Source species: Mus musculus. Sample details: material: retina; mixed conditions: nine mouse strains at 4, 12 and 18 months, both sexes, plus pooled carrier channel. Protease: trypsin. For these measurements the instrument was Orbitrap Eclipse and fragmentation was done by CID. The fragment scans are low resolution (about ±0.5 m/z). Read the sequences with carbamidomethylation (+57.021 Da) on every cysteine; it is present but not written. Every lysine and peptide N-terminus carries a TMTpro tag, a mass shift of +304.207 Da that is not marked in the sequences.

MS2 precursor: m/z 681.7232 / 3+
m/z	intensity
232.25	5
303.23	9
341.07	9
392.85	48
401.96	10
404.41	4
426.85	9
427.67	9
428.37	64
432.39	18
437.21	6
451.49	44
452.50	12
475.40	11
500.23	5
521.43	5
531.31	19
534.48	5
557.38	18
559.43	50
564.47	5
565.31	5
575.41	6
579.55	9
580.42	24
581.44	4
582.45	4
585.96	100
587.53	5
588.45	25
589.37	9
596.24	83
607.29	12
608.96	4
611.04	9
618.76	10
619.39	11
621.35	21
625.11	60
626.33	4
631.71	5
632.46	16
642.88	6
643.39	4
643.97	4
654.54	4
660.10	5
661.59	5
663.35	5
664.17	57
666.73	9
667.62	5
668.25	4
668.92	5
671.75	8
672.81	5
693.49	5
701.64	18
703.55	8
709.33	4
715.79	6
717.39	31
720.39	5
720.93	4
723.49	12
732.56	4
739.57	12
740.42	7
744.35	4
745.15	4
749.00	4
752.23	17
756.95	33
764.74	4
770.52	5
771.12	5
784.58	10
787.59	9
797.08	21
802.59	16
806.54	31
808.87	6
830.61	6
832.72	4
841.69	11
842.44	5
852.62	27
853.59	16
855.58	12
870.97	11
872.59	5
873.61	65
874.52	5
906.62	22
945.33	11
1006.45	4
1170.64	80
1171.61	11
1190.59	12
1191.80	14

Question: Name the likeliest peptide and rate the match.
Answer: VALITAPQDLWVEAGR
Reliability: very strong, 99%

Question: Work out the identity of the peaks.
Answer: 232.25 = y2 | 303.23 = y3 | 401.96 = b5(2+) | 404.41 = b1 | 432.39 = y4 | 475.40 = b2 | 531.31 = y5 | 585.96 = y10(2+) | 588.45 = b3 | 589.37 = b3 isotope | 607.29 = b9(2+) | 621.35 = y11(2+) | 664.17 = b10(2+) | 671.75 = y12(2+) | 701.64 = b4 | 717.39 = y6 | 756.95 = b11(2+) | 784.58 = b5-18 | 802.59 = b5 | 806.54 = b12(2+) | 830.61 = y7 | 855.58 = b6-18 | 870.97 = b13(2+) | 873.61 = b6 | 874.52 = b6 isotope | 906.62 = b14(2+) | 1170.64 = y10 | 1171.61 = y10 isotope

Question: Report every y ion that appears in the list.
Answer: y2, y3, y4, y5, y6, y7, y10, y11 and y12.